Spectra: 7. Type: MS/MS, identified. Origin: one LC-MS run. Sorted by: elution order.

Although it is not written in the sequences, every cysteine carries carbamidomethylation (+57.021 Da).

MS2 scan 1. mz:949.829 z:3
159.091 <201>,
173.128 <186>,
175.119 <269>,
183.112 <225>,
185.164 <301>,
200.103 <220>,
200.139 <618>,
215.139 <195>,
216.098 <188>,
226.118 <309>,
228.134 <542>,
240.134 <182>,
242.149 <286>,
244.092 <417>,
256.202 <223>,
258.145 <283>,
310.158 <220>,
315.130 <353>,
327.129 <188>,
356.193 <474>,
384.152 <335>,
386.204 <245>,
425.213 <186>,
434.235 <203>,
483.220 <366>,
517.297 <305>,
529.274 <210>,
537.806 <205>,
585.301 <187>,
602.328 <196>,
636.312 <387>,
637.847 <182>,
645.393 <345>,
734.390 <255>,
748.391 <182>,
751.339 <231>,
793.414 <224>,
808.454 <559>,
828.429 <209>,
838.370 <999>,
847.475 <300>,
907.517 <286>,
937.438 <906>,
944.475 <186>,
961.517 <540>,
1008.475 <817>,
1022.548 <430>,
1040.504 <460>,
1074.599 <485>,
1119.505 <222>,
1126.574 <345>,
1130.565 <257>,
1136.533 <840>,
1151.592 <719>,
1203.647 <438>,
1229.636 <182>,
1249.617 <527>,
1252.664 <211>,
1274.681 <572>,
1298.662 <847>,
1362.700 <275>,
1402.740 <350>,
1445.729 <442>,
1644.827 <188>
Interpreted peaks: [(517.297, "y(4)+"), (645.393, "y(5)+"), (808.454, "y(6)+"), (907.517, "y(7)+"), (1022.548, "y(8)+"), (1151.592, "y(9)+"), (1298.662, "y(10)+"), (1445.729, "y(11)+"), (1644.827, "y(13)+"), (228.134, "b(2)+"), (356.193, "b(3)+"), (734.390, "b(6)+"), (847.475, "b(7)+"), (961.517, "b(8)+"), (1074.599, "b(9)+"), (537.806, "b(9)++"), (1203.647, "b(10)+"), (602.328, "b(10)++"), (1274.681, "b(11)+"), (637.847, "b(11)++"), (1402.740, "b(12)+"), (258.145, "y(2)-NH3+"), (386.204, "y(3)-H2O+"), (200.139, "a(2)+"), (200.103, "internal AQ"), (242.149, "internal LQ")]
Peptide call: NLQLQHLNIEAQFFEDVYKLEQK
Certainty: near certain
Matched intensity: 45%
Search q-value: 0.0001
Species: Drosophila melanogaster
Neutral mass: 2846.465 Da
Order not fixed by the main ion series: N1-L2, L4-H6, L20-K23

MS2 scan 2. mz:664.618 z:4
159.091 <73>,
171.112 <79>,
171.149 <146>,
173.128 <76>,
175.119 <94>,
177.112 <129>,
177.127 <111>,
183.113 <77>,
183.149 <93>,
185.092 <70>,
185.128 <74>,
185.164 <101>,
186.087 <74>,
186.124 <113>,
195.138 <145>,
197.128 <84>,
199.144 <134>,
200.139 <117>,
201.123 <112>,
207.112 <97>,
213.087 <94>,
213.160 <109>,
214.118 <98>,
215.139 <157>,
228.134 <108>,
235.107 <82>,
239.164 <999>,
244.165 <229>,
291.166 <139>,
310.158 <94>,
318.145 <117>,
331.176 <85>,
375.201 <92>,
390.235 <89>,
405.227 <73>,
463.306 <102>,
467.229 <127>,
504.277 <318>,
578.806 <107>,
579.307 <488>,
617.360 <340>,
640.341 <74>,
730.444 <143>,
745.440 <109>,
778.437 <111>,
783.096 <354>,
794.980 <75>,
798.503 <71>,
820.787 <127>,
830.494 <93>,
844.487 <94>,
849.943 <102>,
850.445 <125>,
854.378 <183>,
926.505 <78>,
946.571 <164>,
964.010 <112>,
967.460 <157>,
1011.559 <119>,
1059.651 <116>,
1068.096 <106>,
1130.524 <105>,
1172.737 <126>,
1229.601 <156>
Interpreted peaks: [(291.166, "y(3)+"), (390.235, "y(4)+"), (504.277, "y(5)+"), (617.360, "y(6)+"), (730.444, "y(7)+"), (844.487, "y(8)+"), (854.378, "b(7)+"), (967.460, "b(8)+"), (1130.524, "b(9)+"), (1229.601, "b(10)+"), (849.943, "b(14)++"), (850.445, "b(14)++ isotope")]
Peptide call: SDRFYNALYVKLLDLNLINVGSK
Certainty: near certain
Matched intensity: 22%
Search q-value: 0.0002
Species: Drosophila melanogaster
Neutral mass: 2654.443 Da
Order not fixed by the main ion series: S1-A7, K11-D14, G21-K23

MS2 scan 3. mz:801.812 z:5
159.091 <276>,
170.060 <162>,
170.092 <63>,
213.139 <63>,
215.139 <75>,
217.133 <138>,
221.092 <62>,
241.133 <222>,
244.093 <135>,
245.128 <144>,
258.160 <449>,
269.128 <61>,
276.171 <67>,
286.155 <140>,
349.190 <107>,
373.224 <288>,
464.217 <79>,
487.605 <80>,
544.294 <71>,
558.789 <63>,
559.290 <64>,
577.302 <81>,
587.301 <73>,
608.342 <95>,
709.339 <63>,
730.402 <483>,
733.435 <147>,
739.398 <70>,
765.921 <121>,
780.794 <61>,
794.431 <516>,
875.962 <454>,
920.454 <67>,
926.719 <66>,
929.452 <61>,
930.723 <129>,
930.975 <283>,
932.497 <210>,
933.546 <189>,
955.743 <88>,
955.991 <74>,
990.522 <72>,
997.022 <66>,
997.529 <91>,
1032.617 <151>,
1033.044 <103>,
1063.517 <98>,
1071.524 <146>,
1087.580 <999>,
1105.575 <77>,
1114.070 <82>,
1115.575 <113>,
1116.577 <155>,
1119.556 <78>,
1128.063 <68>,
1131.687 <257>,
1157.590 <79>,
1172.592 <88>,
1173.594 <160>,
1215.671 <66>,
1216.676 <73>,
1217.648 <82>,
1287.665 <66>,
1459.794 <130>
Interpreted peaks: [(349.190, "y(3)+"), (464.217, "y(4)+"), (577.302, "y(5)+"), (990.522, "y(9)+"), (1087.580, "y(10)+"), (544.294, "y(10)++"), (1215.671, "y(11)+"), (608.342, "y(11)++"), (1459.794, "y(13)+"), (730.402, "y(13)++"), (765.921, "y(14)++"), (794.431, "y(15)++"), (875.962, "y(16)++"), (932.497, "y(17)++"), (997.022, "y(18)++"), (1114.070, "y(20)++"), (1157.590, "y(21)++"), (286.155, "b(2)+"), (1071.524, "b(19)++"), (1128.063, "b(20)++"), (559.290, "y(5)-H2O+"), (1105.575, "y(20)-NH3++"), (1119.556, "b(20)-NH3++"), (258.160, "a(2)+"), (215.139, "internal TL"), (217.133, "internal PF-CO"), (221.092, "internal YG"), (244.093, "internal DQ"), (245.128, "internal PF"), (276.171, "internal FK"), (373.224, "internal PFK"), (159.091, "imm(W)"), (997.529, "y(18)++ isotope"), (1216.676, "y(11)+ isotope")]
Peptide call: WVDQYGAGKLVSKMQSYAELYGAPFKPAQTLLDMAK
Certainty: very likely
Matched intensity: 64%
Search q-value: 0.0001
Species: Drosophila melanogaster
Neutral mass: 4004.024 Da
Order not fixed by the main ion series: W1-V2, D3-Q15, Y17-A18, P24-F25, A28-L31, M34-K36

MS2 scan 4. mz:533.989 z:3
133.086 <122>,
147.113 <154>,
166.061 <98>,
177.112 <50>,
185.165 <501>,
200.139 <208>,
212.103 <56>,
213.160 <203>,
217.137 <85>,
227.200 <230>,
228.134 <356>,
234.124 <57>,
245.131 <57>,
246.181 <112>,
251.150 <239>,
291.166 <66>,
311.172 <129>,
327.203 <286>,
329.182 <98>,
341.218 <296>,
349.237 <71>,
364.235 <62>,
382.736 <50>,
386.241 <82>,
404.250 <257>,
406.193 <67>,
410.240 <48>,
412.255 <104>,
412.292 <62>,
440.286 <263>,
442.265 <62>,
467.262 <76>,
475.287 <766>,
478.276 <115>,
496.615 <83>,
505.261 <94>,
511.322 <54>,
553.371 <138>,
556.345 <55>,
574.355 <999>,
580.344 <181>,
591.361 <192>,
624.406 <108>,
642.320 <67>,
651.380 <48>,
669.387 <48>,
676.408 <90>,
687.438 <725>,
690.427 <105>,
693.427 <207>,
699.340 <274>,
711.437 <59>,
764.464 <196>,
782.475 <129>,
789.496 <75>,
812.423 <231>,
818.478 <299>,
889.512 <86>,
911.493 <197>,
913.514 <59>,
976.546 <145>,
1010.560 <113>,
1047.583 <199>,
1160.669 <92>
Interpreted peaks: [(147.113, "y(1)+"), (246.181, "y(2)+"), (404.250, "y(4)+"), (475.287, "y(5)+"), (574.355, "y(6)+"), (687.438, "y(7)+"), (818.478, "y(8)+"), (889.512, "y(9)+"), (976.546, "y(10)+"), (1047.583, "y(11)+"), (1160.669, "y(12)+"), (213.160, "b(2)+"), (327.203, "b(3)+"), (440.286, "b(4)+"), (553.371, "b(5)+"), (624.406, "b(6)+"), (711.437, "b(7)+"), (782.475, "b(8)+"), (913.514, "b(9)+"), (386.241, "y(4)-H2O+"), (556.345, "y(6)-H2O+"), (693.427, "b(7)-H2O+"), (764.464, "b(8)-H2O+"), (185.165, "a(2)+"), (412.292, "a(4)+"), (200.139, "internal IN-CO"), (217.137, "internal ML-CO"), (228.134, "internal IN"), (245.131, "internal ML"), (329.182, "internal VAGT"), (341.218, "internal INL"), (412.255, "internal NLLA")]
Peptide call: VINLLASAMLVAGTVK
Certainty: near certain
Matched intensity: 68%
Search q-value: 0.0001
Species: Drosophila melanogaster
Neutral mass: 1598.945 Da
Order not fixed by the main ion series: V1-I2, G13-T14

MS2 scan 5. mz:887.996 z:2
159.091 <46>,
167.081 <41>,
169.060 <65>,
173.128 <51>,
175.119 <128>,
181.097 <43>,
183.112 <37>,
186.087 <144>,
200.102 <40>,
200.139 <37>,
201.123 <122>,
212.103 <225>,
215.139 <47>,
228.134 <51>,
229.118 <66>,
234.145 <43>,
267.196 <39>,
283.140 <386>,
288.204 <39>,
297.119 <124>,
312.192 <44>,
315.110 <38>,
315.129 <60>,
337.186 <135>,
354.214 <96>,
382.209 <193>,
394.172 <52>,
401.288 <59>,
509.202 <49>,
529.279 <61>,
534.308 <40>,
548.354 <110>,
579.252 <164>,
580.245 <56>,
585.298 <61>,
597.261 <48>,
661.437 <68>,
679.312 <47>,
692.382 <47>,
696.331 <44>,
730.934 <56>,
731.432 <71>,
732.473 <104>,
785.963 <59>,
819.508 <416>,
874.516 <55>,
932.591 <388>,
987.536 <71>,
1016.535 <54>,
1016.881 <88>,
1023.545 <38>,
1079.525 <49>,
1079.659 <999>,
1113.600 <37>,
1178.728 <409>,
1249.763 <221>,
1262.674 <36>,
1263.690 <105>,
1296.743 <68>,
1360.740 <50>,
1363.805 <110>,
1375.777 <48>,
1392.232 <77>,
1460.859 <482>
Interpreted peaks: [(175.119, "y(1)+"), (288.204, "y(2)+"), (401.288, "y(3)+"), (548.354, "y(4)+"), (661.437, "y(5)+"), (732.473, "y(6)+"), (819.508, "y(7)+"), (932.591, "y(8)+"), (1079.659, "y(9)+"), (1178.728, "y(10)+"), (1249.763, "y(11)+"), (1363.805, "y(12)+"), (1460.859, "y(13)+"), (730.934, "y(13)++"), (315.129, "b(3)+"), (597.261, "b(6)+"), (696.331, "b(7)+"), (785.963, "y(14)-H2O++"), (169.060, "b(2)-H2O+"), (297.119, "b(3)-H2O+"), (394.172, "b(4)-H2O+"), (509.202, "b(5)-NH3+"), (579.252, "b(6)-H2O+"), (173.128, "internal IS-CO"), (183.112, "internal IS-H2O"), (186.087, "internal GQ"), (201.123, "internal IS"), (212.103, "internal PN"), (283.140, "internal GQP"), (382.209, "internal PNAV"), (529.279, "internal PNAVF"), (731.432, "y(13)++ isotope")]
Peptide call: EGQPNAVFISALFLIR
Certainty: near certain
Matched intensity: 76%
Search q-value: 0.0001
Species: Drosophila melanogaster
Neutral mass: 1773.977 Da
Order not fixed by the main ion series: E1-Q3

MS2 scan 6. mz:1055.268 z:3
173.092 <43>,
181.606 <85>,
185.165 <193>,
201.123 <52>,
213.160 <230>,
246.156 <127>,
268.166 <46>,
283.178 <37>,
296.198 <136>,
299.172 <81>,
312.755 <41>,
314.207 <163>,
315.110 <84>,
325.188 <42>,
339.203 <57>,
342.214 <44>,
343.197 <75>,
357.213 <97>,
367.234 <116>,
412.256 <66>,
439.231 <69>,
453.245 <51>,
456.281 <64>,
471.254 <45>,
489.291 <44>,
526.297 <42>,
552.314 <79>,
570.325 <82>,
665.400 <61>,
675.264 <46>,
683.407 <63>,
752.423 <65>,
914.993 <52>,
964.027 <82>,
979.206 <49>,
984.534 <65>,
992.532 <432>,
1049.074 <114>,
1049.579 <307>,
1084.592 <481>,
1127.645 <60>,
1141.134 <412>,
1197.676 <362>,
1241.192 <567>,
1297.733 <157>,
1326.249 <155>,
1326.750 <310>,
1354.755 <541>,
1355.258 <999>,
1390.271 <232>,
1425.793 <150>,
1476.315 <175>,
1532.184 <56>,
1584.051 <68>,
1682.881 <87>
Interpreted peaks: [(246.156, "y(2)+"), (964.027, "y(18)++"), (992.532, "y(19)++"), (1049.074, "y(20)++"), (1084.592, "y(21)++"), (1141.134, "y(22)++"), (1197.676, "y(23)++"), (1241.192, "y(24)++"), (1297.733, "y(25)++"), (1326.249, "y(26)++"), (1354.755, "y(27)++"), (1390.271, "y(28)++"), (1425.793, "y(29)++"), (1476.315, "y(30)++"), (213.160, "b(2)+"), (314.207, "b(3)+"), (456.281, "b(5)+"), (570.325, "b(7)+"), (683.407, "b(8)+"), (296.198, "b(3)-H2O+"), (367.234, "b(4)-H2O+"), (552.314, "b(7)-H2O+"), (665.400, "b(8)-H2O+"), (752.423, "b(9)-H2O+"), (185.165, "a(2)+"), (1049.579, "p-NH3+++"), (173.092, "internal TA"), (201.123, "internal LS"), (299.172, "internal AGGL"), (343.197, "internal GVVS"), (357.213, "internal LTAA"), (1326.750, "y(26)++ isotope"), (1355.258, "y(27)++ isotope")]
Peptide call: VLTAAGGLSLLALGVYTAKGATGVVSRYVEAR
Certainty: very likely
Matched intensity: 85%
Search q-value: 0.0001
Species: Drosophila melanogaster
Neutral mass: 3162.782 Da
Order not fixed by the main ion series: V1-L2, V15-E30, A31-R32

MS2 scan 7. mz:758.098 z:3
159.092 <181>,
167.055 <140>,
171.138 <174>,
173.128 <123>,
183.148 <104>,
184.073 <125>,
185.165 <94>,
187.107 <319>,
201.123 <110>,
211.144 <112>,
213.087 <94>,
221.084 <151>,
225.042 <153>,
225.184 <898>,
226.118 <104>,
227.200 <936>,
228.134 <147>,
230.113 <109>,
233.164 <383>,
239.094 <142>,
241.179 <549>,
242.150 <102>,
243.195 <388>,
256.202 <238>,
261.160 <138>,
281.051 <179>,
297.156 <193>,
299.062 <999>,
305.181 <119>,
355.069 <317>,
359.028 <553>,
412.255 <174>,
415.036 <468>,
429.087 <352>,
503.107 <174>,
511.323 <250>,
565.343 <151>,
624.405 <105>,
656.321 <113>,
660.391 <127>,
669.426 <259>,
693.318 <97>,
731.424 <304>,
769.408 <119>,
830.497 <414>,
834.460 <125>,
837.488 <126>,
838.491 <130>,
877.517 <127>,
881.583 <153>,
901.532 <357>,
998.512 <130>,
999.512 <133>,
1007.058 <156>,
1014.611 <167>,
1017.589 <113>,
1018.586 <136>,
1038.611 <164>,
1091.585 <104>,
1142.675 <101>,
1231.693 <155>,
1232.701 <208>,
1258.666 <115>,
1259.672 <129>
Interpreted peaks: [(305.181, "y(3)+"), (660.391, "y(6)+"), (731.424, "y(7)+"), (830.497, "y(8)+"), (901.532, "y(9)+"), (1014.611, "y(10)+"), (1142.675, "y(12)+"), (261.160, "b(2)+"), (1258.666, "b(12)+"), (201.123, "y(4)-NH3++"), (233.164, "a(2)+"), (1259.672, "b(12)+ isotope")]
Peptide call: LFPDKDSLLTGALAVAELIASK
Certainty: very likely
Matched intensity: 17%
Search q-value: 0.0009
Species: Drosophila melanogaster
Neutral mass: 2271.272 Da
Order not fixed by the main ion series: L1-F2, P3-T10, G11-A12, E17-I19, A20-K22

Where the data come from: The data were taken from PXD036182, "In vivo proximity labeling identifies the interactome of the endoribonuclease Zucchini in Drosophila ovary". Source organism: Drosophila melanogaster. Sample details: material: ovary; genotype: transgenic Zucchini-TurboID; treatment: bait: Zucchini-TurboID; extract: streptavidin-enriched biotinylated peptides. The proteins were cleaved with trypsin. Spectra were acquired by HCD fragmentation; the instrument was Orbitrap Eclipse.